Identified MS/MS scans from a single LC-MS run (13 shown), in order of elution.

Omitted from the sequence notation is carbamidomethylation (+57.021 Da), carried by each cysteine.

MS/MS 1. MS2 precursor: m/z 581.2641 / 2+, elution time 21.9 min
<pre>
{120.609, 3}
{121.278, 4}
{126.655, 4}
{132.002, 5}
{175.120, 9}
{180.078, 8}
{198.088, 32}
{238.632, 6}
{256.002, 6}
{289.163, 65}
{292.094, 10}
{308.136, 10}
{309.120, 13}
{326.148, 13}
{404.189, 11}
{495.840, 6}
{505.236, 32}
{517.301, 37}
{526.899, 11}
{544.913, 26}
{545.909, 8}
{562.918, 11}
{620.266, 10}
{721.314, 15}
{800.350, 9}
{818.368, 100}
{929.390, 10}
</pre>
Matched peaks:
m/z 175.120: y1
m/z 198.088: b2-18
m/z 289.163: y3
m/z 326.148: b3-18
m/z 404.189: y4
m/z 505.236: y5
m/z 620.266: y6
m/z 721.314: y7
m/z 800.350: y8-18
m/z 818.368: y8
Leading candidate: QSQPTDTDGGR
Estimated probability: 99%
PTMs: none
Calculated monoisotopic mass: 1160.5058 Da
Taxon: Homo sapiens
Order taken from the database: Q1-Q3

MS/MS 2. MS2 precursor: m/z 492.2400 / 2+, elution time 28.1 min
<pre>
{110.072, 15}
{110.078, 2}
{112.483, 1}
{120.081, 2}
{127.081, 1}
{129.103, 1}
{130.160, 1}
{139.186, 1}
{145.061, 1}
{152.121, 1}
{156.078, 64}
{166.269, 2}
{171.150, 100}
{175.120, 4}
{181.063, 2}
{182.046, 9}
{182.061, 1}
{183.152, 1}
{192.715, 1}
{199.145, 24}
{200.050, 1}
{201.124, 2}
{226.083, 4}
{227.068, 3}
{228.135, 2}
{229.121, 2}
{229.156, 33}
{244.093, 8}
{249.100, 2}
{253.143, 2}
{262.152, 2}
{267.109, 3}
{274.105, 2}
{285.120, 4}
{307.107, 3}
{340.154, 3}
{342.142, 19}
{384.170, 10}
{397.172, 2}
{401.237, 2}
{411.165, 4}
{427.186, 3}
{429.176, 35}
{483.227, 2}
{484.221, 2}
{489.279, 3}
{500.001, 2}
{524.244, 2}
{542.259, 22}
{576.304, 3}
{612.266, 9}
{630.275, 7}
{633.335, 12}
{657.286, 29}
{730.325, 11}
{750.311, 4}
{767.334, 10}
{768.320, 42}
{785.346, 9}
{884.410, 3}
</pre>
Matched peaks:
m/z 110.072: immonium H
m/z 145.061: internal SG
m/z 156.078: y1
m/z 171.150: a2
m/z 199.145: b2
m/z 201.124: internal LS
m/z 228.135: internal VQ
m/z 229.121: internal DL
m/z 244.093: internal QD
m/z 267.109: y2-18
m/z 274.105: internal SGE
m/z 285.120: y2
m/z 342.142: y3
m/z 384.170: y7-18^2
m/z 411.165: y4-18
m/z 429.176: y4
m/z 524.244: y5-18
m/z 542.259: y5
m/z 657.286: y6
m/z 767.334: y7-18
m/z 768.320: y7-17
m/z 785.346: y7
m/z 884.410: y8
Leading candidate: VVQDLSGEH
Estimated probability: 90%
PTMs: none
Calculated monoisotopic mass: 982.4720 Da
Taxon: Homo sapiens
Order taken from the database: none

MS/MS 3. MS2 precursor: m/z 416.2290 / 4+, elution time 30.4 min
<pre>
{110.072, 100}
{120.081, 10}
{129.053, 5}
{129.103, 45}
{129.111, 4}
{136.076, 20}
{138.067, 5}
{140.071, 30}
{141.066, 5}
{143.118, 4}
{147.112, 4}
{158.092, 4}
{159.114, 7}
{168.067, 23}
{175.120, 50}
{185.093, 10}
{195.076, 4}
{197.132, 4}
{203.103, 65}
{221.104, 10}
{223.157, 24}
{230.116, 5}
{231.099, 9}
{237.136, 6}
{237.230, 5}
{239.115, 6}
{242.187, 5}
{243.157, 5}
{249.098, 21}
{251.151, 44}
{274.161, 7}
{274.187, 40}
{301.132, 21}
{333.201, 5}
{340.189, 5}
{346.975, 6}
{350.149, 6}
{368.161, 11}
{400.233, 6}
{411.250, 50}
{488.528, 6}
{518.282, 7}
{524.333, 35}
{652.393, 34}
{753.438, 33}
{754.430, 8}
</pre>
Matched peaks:
m/z 110.072: immonium H
m/z 136.076: immonium Y
m/z 158.092: y1-17
m/z 175.120: y1
m/z 203.103: a2
m/z 221.104: internal HT-18
m/z 223.157: internal HL-28
m/z 230.116: internal TQ
m/z 231.099: b2
m/z 237.136: internal HV
m/z 239.115: internal HT
m/z 242.187: internal LK
m/z 251.151: internal HL
m/z 274.187: y2
m/z 301.132: internal YH
m/z 350.149: b3-18
m/z 368.161: b3
m/z 411.250: y3
m/z 518.282: y8-18^2
m/z 524.333: y4
m/z 652.393: y5
m/z 753.438: y6
Leading candidate: TEHLKYHTQIHVR
Estimated probability: 99%
PTMs: none
Calculated monoisotopic mass: 1660.8798 Da
Taxon: Homo sapiens
Order taken from the database: T1-E2, L4-H7

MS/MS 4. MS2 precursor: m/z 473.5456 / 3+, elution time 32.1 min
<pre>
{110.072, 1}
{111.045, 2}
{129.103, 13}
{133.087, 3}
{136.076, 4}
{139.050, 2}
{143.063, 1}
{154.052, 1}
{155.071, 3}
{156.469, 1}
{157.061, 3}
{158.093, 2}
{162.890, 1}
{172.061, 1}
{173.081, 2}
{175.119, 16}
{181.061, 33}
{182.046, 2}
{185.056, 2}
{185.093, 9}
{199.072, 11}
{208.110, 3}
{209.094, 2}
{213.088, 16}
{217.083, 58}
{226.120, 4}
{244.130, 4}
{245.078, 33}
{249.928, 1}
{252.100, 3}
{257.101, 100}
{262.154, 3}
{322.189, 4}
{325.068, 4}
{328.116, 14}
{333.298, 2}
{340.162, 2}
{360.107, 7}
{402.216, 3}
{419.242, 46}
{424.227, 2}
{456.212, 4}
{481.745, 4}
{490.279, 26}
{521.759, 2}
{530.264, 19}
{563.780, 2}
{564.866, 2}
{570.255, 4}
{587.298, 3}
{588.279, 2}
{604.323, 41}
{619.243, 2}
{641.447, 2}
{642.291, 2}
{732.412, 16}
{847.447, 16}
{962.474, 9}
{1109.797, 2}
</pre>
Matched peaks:
m/z 158.093: y1-17
m/z 175.119: y1
m/z 185.093: internal DP-28
m/z 213.088: internal DP
m/z 217.083: a2
m/z 244.130: internal DK
m/z 245.078: b2
m/z 322.189: y2
m/z 328.116: internal DPD
m/z 360.107: b3
m/z 402.216: y3-17
m/z 419.242: y3
m/z 424.227: y7^2
m/z 456.212: internal PDDK
m/z 481.745: y8^2
m/z 490.279: y4
m/z 521.759: y9-17^2
m/z 530.264: y9^2
m/z 570.255: internal PDDKN
m/z 587.298: y5-17
m/z 604.323: y5
m/z 732.412: y6
m/z 847.447: y7
m/z 962.474: y8
Leading candidate: DEDPDDKNAPFR
Estimated probability: 99%
PTMs: none
Calculated monoisotopic mass: 1417.6110 Da
Taxon: Homo sapiens
Order taken from the database: D1-E2

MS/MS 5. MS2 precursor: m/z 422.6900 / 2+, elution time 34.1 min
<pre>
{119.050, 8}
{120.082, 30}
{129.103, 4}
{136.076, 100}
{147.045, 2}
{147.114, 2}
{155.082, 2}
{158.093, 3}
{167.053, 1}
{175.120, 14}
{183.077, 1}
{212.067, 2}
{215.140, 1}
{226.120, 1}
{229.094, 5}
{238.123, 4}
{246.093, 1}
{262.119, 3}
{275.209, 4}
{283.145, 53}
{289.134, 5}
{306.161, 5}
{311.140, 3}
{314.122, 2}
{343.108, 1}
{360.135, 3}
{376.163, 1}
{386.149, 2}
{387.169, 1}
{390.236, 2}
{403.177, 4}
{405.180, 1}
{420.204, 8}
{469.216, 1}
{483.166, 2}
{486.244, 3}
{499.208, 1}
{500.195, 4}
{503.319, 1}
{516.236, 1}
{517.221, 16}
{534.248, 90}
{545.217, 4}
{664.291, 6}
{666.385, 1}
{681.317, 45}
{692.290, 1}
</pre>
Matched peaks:
m/z 120.082: immonium F
m/z 136.076: immonium Y
m/z 158.093: y1-17
m/z 175.120: y1
m/z 229.094: internal NN
m/z 246.093: internal NM
m/z 262.119: internal FN
m/z 283.145: a2
m/z 289.134: y2-17
m/z 306.161: y2
m/z 311.140: b2
m/z 360.135: internal NNM
m/z 376.163: internal FNN
m/z 403.177: y3-17
m/z 420.204: y3
m/z 516.236: y4-18
m/z 517.221: y4-17
m/z 534.248: y4
m/z 664.291: y5-17
m/z 681.317: y5
Leading candidate: YFNNMR
Estimated probability: 90%
PTMs: none
Calculated monoisotopic mass: 843.3698 Da
Taxon: Homo sapiens
Order taken from the database: none

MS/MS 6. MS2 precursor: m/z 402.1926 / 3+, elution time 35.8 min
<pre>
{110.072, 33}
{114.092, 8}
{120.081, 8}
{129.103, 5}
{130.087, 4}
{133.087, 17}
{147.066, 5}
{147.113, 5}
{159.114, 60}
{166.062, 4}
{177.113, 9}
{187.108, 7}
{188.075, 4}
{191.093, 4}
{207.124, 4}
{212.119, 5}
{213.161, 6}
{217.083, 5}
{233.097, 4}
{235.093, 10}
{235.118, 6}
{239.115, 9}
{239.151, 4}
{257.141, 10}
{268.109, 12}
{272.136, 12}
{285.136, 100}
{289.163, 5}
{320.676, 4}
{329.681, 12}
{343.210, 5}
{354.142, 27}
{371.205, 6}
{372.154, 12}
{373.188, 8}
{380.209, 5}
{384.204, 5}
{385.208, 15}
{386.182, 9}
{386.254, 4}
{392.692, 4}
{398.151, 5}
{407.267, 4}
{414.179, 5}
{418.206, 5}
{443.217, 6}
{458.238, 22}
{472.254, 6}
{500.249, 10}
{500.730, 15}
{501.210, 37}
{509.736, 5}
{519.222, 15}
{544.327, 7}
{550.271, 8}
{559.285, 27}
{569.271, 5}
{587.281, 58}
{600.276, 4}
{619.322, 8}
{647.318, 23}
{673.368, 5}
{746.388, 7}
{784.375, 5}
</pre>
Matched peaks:
m/z 110.072: immonium H
m/z 120.081: immonium F
m/z 159.114: a2
m/z 187.108: b2
m/z 217.083: y2-18
m/z 235.093: y2
m/z 239.115: internal HT
m/z 272.136: internal RD
m/z 285.136: b5-18^2
m/z 343.210: b3
m/z 354.142: y3-18
m/z 371.205: internal VRD
m/z 372.154: y3
m/z 384.204: internal VFH
m/z 386.182: internal FHT
m/z 458.238: b4
m/z 500.249: internal VRDE
m/z 500.730: y8-18^2
m/z 501.210: y4-18
m/z 509.736: y8^2
m/z 519.222: y4
m/z 559.285: a5
m/z 569.271: b5-18
m/z 587.281: b5
m/z 600.276: y5-18
Leading candidate: SVRDEVFHTD
Estimated probability: 99%
PTMs: none
Calculated monoisotopic mass: 1203.5520 Da
Taxon: Homo sapiens
Order taken from the database: S1-V2, T9-D10

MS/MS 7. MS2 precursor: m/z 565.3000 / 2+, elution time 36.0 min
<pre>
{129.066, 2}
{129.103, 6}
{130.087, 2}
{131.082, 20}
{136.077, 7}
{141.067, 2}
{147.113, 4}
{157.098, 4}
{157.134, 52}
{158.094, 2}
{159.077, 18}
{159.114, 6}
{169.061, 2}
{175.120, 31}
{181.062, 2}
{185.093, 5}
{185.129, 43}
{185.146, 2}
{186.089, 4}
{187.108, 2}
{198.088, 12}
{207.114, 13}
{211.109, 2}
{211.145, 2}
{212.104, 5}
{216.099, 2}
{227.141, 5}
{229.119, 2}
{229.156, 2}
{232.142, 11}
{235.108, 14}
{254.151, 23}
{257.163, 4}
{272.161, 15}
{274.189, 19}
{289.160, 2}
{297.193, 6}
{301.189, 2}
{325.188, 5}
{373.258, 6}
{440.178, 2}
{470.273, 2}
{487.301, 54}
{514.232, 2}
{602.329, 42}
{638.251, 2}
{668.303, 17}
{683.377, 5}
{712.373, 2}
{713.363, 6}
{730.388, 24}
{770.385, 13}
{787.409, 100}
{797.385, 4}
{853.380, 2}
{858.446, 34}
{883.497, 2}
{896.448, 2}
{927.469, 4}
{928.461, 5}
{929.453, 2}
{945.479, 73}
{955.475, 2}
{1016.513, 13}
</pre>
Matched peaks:
m/z 129.066: internal AG
m/z 131.082: internal AS-28
m/z 141.067: internal AS-18
m/z 157.134: a2
m/z 158.094: y1-17
m/z 159.077: internal AS
m/z 175.120: y1
m/z 185.129: b2
m/z 186.089: internal GQ
m/z 198.088: internal SAG-18
m/z 216.099: internal SAG
m/z 254.151: b3-18
m/z 257.163: y2-17
m/z 272.161: b3
m/z 274.189: y2
m/z 325.188: b4-18
m/z 373.258: y3
m/z 470.273: y4-17
m/z 487.301: y4
m/z 602.329: y5
m/z 712.373: y6-18
m/z 713.363: y6-17
m/z 730.388: y6
m/z 770.385: y7-17
m/z 787.409: y7
m/z 858.446: y8
m/z 927.469: y9-18
m/z 928.461: y9-17
m/z 945.479: y9
m/z 1016.513: y10
Leading candidate: LASAGQDNVVR
Estimated probability: 90%
PTMs: none
Calculated monoisotopic mass: 1128.5887 Da
Taxon: Homo sapiens
Order taken from the database: none

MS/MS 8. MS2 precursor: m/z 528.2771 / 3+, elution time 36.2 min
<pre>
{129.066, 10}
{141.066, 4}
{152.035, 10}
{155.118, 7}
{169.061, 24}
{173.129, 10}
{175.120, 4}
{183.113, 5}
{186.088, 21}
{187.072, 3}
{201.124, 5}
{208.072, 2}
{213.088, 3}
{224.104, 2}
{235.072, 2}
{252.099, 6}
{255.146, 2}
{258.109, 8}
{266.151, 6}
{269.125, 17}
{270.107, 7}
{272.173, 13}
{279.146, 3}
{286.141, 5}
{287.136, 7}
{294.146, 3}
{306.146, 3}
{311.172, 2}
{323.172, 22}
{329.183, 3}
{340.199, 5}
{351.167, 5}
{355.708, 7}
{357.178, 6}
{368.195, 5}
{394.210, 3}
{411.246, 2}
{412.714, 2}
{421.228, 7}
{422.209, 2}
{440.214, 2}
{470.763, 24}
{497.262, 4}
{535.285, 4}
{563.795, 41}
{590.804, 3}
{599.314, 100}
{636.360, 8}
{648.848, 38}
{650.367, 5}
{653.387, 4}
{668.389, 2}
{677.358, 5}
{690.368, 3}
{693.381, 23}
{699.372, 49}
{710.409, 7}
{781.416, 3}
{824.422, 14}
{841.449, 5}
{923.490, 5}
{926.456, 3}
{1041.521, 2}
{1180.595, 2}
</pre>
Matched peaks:
m/z 129.066: internal AG
m/z 169.061: b2-17
m/z 173.129: internal TV-28
m/z 175.120: y1
m/z 183.113: internal TV-18
m/z 186.088: b2
m/z 187.072: internal GE
m/z 201.124: internal TV
m/z 255.146: y2-17
m/z 258.109: internal AGE
m/z 269.125: b3-18
m/z 270.107: b3-17
m/z 272.173: y2
m/z 286.141: internal GEV
m/z 287.136: b3
m/z 311.172: internal QTV-18
m/z 329.183: internal QTV
m/z 355.708: y6^2
m/z 357.178: internal VAGE
m/z 368.195: b4-18
m/z 411.246: y3-17
m/z 412.714: y7-17^2
m/z 421.228: y7^2
m/z 440.214: b5-17
m/z 470.763: y8^2
m/z 535.285: y9^2
m/z 563.795: y10^2
m/z 590.804: y11-17^2
m/z 599.314: y11^2
m/z 636.360: y5-17
m/z 648.848: y12^2
m/z 653.387: y5
m/z 690.368: y13-18^2
m/z 693.381: y6-17
m/z 699.372: y13^2
m/z 710.409: y6
m/z 824.422: y7-17
m/z 841.449: y7
m/z 923.490: y8-17
m/z 1180.595: y11-17
Leading candidate: GQTVAGEVMGPQRPR
Estimated probability: 99%
PTMs: none
Calculated monoisotopic mass: 1581.8046 Da
Taxon: Homo sapiens
Order taken from the database: G1-Q2, P11-R13

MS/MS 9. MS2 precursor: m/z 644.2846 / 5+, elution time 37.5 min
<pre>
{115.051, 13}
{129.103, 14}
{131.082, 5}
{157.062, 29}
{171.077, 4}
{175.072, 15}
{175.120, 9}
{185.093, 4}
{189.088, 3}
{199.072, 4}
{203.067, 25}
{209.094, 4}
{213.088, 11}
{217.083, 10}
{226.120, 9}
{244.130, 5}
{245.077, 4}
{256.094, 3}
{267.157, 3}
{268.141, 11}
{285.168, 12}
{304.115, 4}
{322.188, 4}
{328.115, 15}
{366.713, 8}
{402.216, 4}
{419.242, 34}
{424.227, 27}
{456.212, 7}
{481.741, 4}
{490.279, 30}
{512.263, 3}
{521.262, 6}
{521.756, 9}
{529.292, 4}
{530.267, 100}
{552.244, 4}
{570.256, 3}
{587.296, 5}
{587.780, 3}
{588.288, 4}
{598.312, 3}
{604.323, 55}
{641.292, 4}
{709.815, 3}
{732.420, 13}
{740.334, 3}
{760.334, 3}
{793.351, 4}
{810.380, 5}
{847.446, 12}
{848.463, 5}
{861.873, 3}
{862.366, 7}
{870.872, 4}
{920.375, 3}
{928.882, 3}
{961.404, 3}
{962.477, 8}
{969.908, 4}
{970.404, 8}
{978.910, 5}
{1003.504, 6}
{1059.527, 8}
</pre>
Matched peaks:
m/z 157.062: internal SS-18
m/z 175.072: internal SS
m/z 175.120: y1
m/z 185.093: internal DP-28
m/z 189.088: a2
m/z 199.072: b2-18
m/z 203.067: internal SD
m/z 213.088: internal DP
m/z 217.083: b2
m/z 244.130: internal DK
m/z 245.077: internal DE
m/z 304.115: internal SDT
m/z 322.188: y2
m/z 328.115: internal DPD
m/z 366.713: y6^2
m/z 402.216: y3-17
m/z 419.242: y3
m/z 424.227: y7^2
m/z 456.212: internal PDDK
m/z 481.741: y8^2
m/z 490.279: y4
m/z 521.262: y9-18^2
m/z 521.756: y9-17^2
m/z 530.267: y9^2
m/z 570.256: internal PDDKN
m/z 587.296: y5-17
m/z 587.780: y10^2
m/z 604.323: y5
m/z 641.292: internal PDDKNA
m/z 709.815: y12^2
m/z 732.420: y6
m/z 760.334: y13^2
m/z 847.446: y7
m/z 962.477: y8
m/z 1059.527: y9
Leading candidate: ESLSSSKSDTDTGVCSGTDEDPDDKNAPFR
Estimated probability: 90%
PTMs: only the fixed ones
Calculated monoisotopic mass: 3216.3637 Da
Taxon: Homo sapiens
Order taken from the database: E1-S2, L3-G17, D19-E20

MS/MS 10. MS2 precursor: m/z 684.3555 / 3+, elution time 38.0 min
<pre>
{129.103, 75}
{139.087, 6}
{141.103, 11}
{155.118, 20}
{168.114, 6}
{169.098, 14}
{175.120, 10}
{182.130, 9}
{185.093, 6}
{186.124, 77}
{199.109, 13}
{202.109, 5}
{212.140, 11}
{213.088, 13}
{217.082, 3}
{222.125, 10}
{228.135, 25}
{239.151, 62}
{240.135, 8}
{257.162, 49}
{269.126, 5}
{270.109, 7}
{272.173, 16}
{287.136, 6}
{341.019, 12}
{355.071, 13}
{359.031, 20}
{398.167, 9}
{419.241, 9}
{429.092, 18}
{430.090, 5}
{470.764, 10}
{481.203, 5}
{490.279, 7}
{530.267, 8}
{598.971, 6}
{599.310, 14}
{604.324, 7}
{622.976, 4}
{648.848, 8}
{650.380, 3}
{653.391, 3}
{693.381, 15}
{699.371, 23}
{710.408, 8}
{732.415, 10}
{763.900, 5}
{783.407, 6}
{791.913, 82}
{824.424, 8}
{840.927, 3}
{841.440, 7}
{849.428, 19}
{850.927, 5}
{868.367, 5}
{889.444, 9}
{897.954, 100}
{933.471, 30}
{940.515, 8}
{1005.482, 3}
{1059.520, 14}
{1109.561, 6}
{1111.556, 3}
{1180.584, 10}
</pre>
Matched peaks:
m/z 168.114: b2-18
m/z 169.098: b2-17
m/z 175.120: y1
m/z 185.093: internal PD-28
m/z 186.124: b2
m/z 213.088: internal PD
m/z 228.135: internal VAG
m/z 239.151: b3-18
m/z 240.135: b3-17
m/z 257.162: b3
m/z 269.126: internal GQT-18
m/z 270.109: internal PDG
m/z 272.173: y2
m/z 287.136: internal GQT
m/z 398.167: internal PDGQ
m/z 470.764: y8^2
m/z 598.971: y17^3
m/z 599.310: y11^2
m/z 648.848: y12^2
m/z 653.391: y5
m/z 693.381: y6-17
m/z 699.371: y13^2
m/z 710.408: y6
m/z 783.407: y15-17^2
m/z 791.913: y15^2
m/z 824.424: y7-17
m/z 849.428: y16^2
m/z 889.444: y17-17^2
m/z 897.954: y17^2
m/z 933.471: y18^2
m/z 940.515: y8
m/z 1109.561: y10-17
m/z 1180.584: y11-17
Leading candidate: GKAPDGQTVAGEVMGPQRPR
Estimated probability: 99%
PTMs: none
Calculated monoisotopic mass: 2050.0378 Da
Taxon: Homo sapiens
Order taken from the database: G1-K2, G6-Q7, A10-E12, V13-M14, P16-R18

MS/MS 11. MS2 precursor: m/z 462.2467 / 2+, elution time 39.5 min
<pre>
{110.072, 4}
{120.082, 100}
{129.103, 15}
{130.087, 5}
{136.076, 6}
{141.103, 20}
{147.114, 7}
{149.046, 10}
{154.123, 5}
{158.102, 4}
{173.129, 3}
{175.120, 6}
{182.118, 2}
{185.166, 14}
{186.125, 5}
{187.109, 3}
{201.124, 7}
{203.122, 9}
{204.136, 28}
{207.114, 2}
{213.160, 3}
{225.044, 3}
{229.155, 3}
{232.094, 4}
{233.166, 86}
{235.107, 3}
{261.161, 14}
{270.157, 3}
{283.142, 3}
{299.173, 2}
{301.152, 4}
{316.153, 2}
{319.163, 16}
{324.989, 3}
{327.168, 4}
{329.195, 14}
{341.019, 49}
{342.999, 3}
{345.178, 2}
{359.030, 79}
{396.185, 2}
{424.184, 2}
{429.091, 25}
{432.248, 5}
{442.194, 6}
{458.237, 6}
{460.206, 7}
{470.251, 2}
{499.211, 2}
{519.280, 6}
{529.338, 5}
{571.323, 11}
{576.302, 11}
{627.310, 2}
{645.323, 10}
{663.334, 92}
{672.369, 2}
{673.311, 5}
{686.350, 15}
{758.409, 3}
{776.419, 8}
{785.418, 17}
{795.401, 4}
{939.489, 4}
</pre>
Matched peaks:
m/z 120.082: immonium F
m/z 129.103: y1-18
m/z 130.087: y1-17
m/z 147.114: y1
m/z 173.129: internal LS-28
m/z 186.125: y2-18
m/z 187.109: y2-17
m/z 201.124: internal LS
m/z 204.136: y2
m/z 232.094: internal SGS
m/z 233.166: a2
m/z 261.161: b2
m/z 301.152: y3-18
m/z 316.153: internal SLD
m/z 319.163: y3
m/z 345.178: internal LSGS
m/z 432.248: y4
m/z 519.280: y5
m/z 576.302: y6
m/z 645.323: y7-18
m/z 663.334: y7
m/z 758.409: y8-18
m/z 776.419: y8
Leading candidate: FLSGSLDGK
Estimated probability: 99%
PTMs: none
Calculated monoisotopic mass: 922.4760 Da
Taxon: Homo sapiens
Order taken from the database: none

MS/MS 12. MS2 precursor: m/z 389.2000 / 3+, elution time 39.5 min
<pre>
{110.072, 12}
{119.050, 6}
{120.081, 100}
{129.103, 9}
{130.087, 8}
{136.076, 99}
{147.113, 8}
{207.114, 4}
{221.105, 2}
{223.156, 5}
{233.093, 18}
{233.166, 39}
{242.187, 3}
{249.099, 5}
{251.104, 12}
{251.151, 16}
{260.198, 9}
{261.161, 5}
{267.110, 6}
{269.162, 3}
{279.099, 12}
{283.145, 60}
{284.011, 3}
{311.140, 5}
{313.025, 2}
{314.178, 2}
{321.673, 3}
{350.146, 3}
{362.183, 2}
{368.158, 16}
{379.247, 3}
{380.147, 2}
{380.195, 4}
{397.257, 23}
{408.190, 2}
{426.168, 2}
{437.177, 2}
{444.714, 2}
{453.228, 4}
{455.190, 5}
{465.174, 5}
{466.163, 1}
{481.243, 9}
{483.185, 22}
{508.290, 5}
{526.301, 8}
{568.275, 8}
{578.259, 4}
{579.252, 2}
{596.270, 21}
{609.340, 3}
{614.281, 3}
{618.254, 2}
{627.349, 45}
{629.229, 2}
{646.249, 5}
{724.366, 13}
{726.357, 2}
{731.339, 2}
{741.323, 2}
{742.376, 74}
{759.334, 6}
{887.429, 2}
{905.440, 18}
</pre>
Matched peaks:
m/z 110.072: immonium H
m/z 120.081: immonium F
m/z 129.103: y1-18
m/z 130.087: y1-17
m/z 136.076: immonium Y
m/z 147.113: y1
m/z 223.156: internal HL-28
m/z 233.166: a2
m/z 242.187: y2-18
m/z 249.099: internal EH-18
m/z 251.104: internal YD-28
m/z 251.151: internal HL
m/z 260.198: y2
m/z 261.161: b2
m/z 267.110: internal EH
m/z 279.099: internal YD
m/z 283.145: internal FY-28
m/z 311.140: internal FY
m/z 314.178: y5^2
m/z 350.146: internal TEH-18
m/z 362.183: internal EHL-18
m/z 368.158: internal TEH
m/z 379.247: y3-18
m/z 380.147: internal YDT
m/z 380.195: internal EHL
m/z 397.257: y3
m/z 426.168: internal FYD
m/z 444.714: y7-17^2
m/z 453.228: y7^2
m/z 481.243: internal TEHL
m/z 483.185: internal DTEH
m/z 508.290: y4-18
m/z 526.301: y4
m/z 609.340: y5-18
m/z 627.349: y5
m/z 724.366: y6-18
m/z 742.376: y6
m/z 887.429: y7-18
m/z 905.440: y7
Leading candidate: IFYDTEHLK
Estimated probability: 90%
PTMs: none
Calculated monoisotopic mass: 1164.5815 Da
Taxon: Homo sapiens
Order taken from the database: I1-F2

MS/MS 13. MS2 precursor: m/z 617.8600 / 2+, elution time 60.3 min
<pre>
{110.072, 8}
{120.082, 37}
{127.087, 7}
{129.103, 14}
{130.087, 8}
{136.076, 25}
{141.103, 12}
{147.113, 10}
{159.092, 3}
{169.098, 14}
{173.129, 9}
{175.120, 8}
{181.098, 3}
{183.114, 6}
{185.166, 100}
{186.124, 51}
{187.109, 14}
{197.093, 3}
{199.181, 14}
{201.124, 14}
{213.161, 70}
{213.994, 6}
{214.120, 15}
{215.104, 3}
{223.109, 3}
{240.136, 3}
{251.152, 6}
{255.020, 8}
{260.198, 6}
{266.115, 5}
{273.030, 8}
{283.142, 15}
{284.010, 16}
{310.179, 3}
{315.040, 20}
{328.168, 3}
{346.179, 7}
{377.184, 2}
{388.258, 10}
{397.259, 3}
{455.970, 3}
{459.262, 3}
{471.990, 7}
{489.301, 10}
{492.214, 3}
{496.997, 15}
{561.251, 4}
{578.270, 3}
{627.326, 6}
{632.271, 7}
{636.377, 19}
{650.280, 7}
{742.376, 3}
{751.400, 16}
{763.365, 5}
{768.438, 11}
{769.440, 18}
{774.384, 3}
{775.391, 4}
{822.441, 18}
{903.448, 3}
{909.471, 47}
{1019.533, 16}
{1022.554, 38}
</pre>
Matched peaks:
m/z 120.082: immonium F
m/z 129.103: y1-18
m/z 130.087: y1-17
m/z 147.113: y1
m/z 173.129: internal LS-28
m/z 183.114: internal LS-18
m/z 185.166: a2
m/z 201.124: internal LS
m/z 213.161: b2
m/z 260.198: y2
m/z 310.179: y6-17^2
m/z 377.184: internal FTGA
m/z 388.258: y4
m/z 489.301: y5
m/z 636.377: y6
m/z 751.400: y7
m/z 822.441: y8
m/z 909.471: y9
m/z 1022.554: y10
Leading candidate: VLLSADFTGAIK
Estimated probability: 99%
PTMs: none
Calculated monoisotopic mass: 1233.6969 Da
Taxon: Homo sapiens
Order taken from the database: V1-L2, G9-A10

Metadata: Sample species: Homo sapiens. Ion dissociation was performed by HCD.